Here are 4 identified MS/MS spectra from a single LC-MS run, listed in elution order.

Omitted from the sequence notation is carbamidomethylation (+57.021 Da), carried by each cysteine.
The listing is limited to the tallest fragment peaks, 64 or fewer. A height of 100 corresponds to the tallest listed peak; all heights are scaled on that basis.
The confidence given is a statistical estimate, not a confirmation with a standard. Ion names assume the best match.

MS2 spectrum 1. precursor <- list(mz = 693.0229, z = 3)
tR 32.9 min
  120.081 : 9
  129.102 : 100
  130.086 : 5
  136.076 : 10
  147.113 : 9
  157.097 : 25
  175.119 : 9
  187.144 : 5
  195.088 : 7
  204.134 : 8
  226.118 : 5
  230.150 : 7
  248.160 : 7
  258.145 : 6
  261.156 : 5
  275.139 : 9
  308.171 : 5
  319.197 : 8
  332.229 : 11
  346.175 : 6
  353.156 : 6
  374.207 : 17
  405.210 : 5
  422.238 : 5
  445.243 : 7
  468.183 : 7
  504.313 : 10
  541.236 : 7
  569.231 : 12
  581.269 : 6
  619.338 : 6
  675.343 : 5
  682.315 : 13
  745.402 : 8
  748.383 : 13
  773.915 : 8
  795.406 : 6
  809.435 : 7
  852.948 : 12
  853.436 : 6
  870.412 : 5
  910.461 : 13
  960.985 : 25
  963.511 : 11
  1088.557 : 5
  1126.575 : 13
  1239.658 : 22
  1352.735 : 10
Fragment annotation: 129.102 a_1; 130.086 y_1-NH3; 136.076 imm(Y); 147.113 y_1; 157.097 b_1; 195.088 GH internal; 204.134 y_2; 230.150 a_2; 258.145 b_2; 308.171 GHI internal; 332.229 y_3; 353.156 SAGH internal; 504.313 y_5; 619.338 y_6; 745.402 y_13²⁺; 748.383 y_7; 773.915 y_14²⁺; 809.435 y_15²⁺; 852.948 y_16²⁺; 910.461 y_17²⁺; 960.985 y_18²⁺; 963.511 y_9; 1126.575 y_10; 1239.658 y_11; 1352.735 y_12
Leading candidate: (+43.01)-ITDSAGHILYSKEDATKGK
Match probability: 99%

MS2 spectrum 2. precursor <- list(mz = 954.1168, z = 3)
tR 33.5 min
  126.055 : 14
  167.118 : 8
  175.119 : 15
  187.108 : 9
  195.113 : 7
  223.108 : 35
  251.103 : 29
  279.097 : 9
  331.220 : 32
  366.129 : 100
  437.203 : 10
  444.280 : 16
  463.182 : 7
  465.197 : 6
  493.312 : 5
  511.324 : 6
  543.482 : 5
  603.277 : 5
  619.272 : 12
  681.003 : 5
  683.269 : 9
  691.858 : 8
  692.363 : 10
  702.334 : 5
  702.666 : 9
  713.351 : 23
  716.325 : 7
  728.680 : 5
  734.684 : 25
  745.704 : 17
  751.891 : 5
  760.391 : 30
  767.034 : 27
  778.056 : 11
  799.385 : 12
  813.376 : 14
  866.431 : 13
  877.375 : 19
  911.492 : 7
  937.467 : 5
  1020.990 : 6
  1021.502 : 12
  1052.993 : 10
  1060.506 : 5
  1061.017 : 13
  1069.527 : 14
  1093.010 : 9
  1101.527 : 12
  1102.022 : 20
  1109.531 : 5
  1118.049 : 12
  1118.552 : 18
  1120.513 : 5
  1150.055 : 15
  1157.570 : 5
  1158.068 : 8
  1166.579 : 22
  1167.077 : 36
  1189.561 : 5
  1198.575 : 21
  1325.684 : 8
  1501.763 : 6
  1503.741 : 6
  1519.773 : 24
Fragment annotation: 167.118 PP-CO internal; 175.119 y_1; 195.113 PP internal; 223.108 a_2; 251.103 b_2; 279.097 YD internal; 331.220 y_2; 366.129 b_3; 437.203 a_4; 465.197 b_4; 683.269 PPM(+15.99)EPD internal; 691.858 y_11²⁺; 692.363 y_11²⁺+i; 760.391 y_12²⁺; 866.431 y_14²⁺; 1052.993 y_17²⁺; 1069.527 y_18-CH4SO²⁺; 1093.010 y_18-NH3²⁺; 1101.527 y_18²⁺; 1102.022 y_18²⁺+i; 1118.049 y_19-CH4SO²⁺; 1118.552 y_19-CH4SO²⁺+i; 1150.055 y_19²⁺; 1166.579 y_20-CH4SO²⁺; 1167.077 y_20-CH4SO²⁺+i; 1189.561 y_20-H2O²⁺; 1198.575 y_20²⁺; 1501.763 y_12-H2O; 1519.773 y_12
Leading candidate: SYDVPPPPM(+15.99)EPDHPFYSNISKDRR
Match probability: 90%

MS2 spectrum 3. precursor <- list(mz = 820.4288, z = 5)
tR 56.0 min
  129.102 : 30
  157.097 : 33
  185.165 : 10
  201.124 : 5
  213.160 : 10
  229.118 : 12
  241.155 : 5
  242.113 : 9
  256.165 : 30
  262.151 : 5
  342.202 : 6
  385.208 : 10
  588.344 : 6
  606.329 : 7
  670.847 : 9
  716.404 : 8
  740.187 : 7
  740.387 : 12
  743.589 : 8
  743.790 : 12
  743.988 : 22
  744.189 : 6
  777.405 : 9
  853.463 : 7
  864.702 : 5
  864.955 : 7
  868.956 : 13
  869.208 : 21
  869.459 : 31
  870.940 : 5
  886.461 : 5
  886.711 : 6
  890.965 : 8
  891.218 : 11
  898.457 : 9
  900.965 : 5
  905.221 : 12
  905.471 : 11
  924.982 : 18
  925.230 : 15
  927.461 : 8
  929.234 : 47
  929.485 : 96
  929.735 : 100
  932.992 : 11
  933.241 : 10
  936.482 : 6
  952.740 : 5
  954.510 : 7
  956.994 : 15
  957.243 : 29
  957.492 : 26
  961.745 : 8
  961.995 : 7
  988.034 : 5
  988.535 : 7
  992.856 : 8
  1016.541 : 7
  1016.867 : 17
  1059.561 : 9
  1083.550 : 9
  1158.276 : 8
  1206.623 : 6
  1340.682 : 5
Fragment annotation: 129.102 a_1; 157.097 b_1; 242.113 PGS internal; 256.165 b_2; 262.151 y_2; 342.202 LVE internal; 385.208 b_3; 588.344 y_5; 606.329 y_10²⁺; 670.847 y_11²⁺; 716.404 y_6; 743.589 y_35⁵⁺; 743.790 y_35⁵⁺+i; 743.988 y_35⁵⁺+2i; 744.189 y_35⁵⁺+3i; 777.405 y_13²⁺; 853.463 y_7; 898.457 y_24³⁺; 927.461 y_16²⁺; 954.510 y_8; 992.856 y_27³⁺; 1016.541 y_28³⁺; 1016.867 y_28³⁺+i; 1083.550 y_9; 1158.276 y_32³⁺; 1340.682 y_11
Leading candidate: (+43.01)-LVEPGSPAEKAGLLAGDRLVEVNGENVEKETHQQVVSR
Match probability: 90%

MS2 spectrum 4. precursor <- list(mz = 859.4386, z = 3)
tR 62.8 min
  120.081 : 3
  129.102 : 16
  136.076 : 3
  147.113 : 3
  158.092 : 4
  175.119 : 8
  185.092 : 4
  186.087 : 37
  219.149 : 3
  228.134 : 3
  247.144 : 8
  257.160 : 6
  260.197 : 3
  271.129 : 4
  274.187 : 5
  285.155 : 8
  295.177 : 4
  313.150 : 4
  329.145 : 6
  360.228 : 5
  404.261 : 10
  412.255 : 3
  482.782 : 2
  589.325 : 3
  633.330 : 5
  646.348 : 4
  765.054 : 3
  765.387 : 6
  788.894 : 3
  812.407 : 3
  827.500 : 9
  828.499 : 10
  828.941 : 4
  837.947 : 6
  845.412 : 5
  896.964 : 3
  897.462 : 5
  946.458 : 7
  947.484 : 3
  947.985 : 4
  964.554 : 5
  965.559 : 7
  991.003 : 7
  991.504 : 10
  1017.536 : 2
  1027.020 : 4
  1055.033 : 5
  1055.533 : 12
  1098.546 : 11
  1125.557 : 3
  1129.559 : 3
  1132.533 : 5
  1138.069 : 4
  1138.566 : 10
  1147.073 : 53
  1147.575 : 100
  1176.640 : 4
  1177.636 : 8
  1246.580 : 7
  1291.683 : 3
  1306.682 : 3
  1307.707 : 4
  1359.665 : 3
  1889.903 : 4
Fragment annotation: 136.076 imm(Y); 158.092 y_1-NH3; 175.119 y_1; 185.092 b_2; 313.150 PSGA internal; 404.261 y_3; 633.330 y_5; 765.054 y_21³⁺; 765.387 y_21³⁺+i; 896.964 y_15²⁺; 897.462 y_15²⁺+i; 947.484 y_16²⁺; 947.985 y_16²⁺+i; 991.003 y_17²⁺; 991.504 y_17²⁺+i; 1017.536 y_8; 1055.033 y_19²⁺; 1055.533 y_19²⁺+i; 1098.546 y_20²⁺; 1129.559 y_9-NH3; 1138.069 y_21-H2O²⁺; 1138.566 y_21-NH3²⁺; 1147.073 y_21²⁺; 1147.575 y_21²⁺+i
Leading candidate: (+42.01)-AAVPSGASTGIYEALELRDNDKTR
Match probability: 99%

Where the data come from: The biological source of the sample is Homo sapiens. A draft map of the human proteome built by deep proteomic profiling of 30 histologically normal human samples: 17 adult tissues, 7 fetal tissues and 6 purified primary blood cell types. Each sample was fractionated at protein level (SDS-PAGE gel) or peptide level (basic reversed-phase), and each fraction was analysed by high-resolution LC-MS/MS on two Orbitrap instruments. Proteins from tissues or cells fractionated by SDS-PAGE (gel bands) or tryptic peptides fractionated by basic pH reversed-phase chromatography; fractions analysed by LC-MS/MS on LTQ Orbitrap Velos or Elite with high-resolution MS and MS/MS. Experimental condition: clinical group: histologically normal; time: adult; material: natural killer cells; extract: basic reversed-phase peptide fractionation; method: basic reversed-phase fractionation, LTQ Orbitrap Elite; fraction: 10. Protease for the digest: trypsin. Fragmentation: HCD.